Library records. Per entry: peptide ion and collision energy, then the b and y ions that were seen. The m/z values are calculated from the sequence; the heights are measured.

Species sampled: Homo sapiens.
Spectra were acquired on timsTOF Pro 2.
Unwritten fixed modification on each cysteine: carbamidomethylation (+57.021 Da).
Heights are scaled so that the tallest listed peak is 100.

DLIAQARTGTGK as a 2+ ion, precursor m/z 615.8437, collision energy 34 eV
(229.118 14) "b2"
(305.182 8) "y3"
(342.202 44) "b3"
(362.203 18) "y4"
(413.239 12) "b4"
(463.251 6) "y5"
(541.298 3) "b5"
(612.335 11) "b6"
(619.352 13) "y6"
(690.389 35) "y7"
(768.436 11) "b7"
(818.448 20) "y8"
(869.484 11) "b8"
(889.485 100) "y9"
(926.505 8) "b9"
(1002.569 14) "y10"
(1027.553 9) "b10"
(1084.575 12) "b11"

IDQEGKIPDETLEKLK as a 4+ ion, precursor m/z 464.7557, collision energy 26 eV
(366.237 96) "y6^2+"
(388.292 27) "y3"
(517.334 87) "y4"
(536.798 100) "y9^2+"
(543.241 59) "b5"
(593.340 65) "y10^2+"
(630.419 32) "y5"
(671.336 58) "b6"
(685.898 46) "y12^2+"
(731.466 44) "y6"
(784.420 52) "b7"
(860.509 39) "y7"
(975.536 82) "y8"
(1072.589 38) "y9"
(1185.672 49) "y10"

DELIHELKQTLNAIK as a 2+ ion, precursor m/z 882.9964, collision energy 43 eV
(245.077 58) "b2"
(358.161 100) "b3"
(445.277 12) "y4"
(471.245 73) "b4"
(558.361 44) "y5"
(608.304 35) "b5"
(659.409 31) "y6"
(737.346 47) "b6"
(850.430 43) "b7"
(915.562 16) "y8"
(978.525 46) "b8"
(1028.646 35) "y9"
(1106.584 29) "b9"
(1157.689 56) "y10"
(1294.748 35) "y11"
(1407.832 33) "y12"

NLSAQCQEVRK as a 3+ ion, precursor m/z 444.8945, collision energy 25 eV
(303.214 73) "y2"
(402.282 90) "y3"
(410.211 89) "y6^2+"
(474.240 74) "y7^2+"
(509.759 93) "y8^2+"
(531.325 29) "y4"
(553.275 100) "y9^2+"
(609.817 80) "y10^2+"
(659.383 90) "y5"
(819.414 88) "y6"

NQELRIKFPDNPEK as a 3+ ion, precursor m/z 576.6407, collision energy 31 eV
(243.109 22) "b2"
(350.169 48) "y6^2+"
(372.151 18) "b3"
(373.208 27) "y3"
(423.703 71) "y7^2+"
(441.761 50) "b7^2+"
(487.251 24) "y4"
(487.751 50) "y8^2+"
(515.296 71) "b8^2+"
(544.293 58) "y9^2+"
(563.822 46) "b9^2+"
(602.278 31) "y5"
(621.336 4) "b10^2+"
(622.343 48) "y10^2+"
(641.337 47) "b5"
(678.357 77) "b11^2+"
(678.885 40) "y11^2+"
(699.331 100) "y6"
(726.883 32) "b12^2+"
(743.407 52) "y12^2+"
(754.421 25) "b6"
(791.405 68) "b13^2+"
(807.436 17) "y13^2+"
(846.399 28) "y7"
(882.516 24) "b7"
(1029.584 9) "b8"
(1087.578 10) "y9"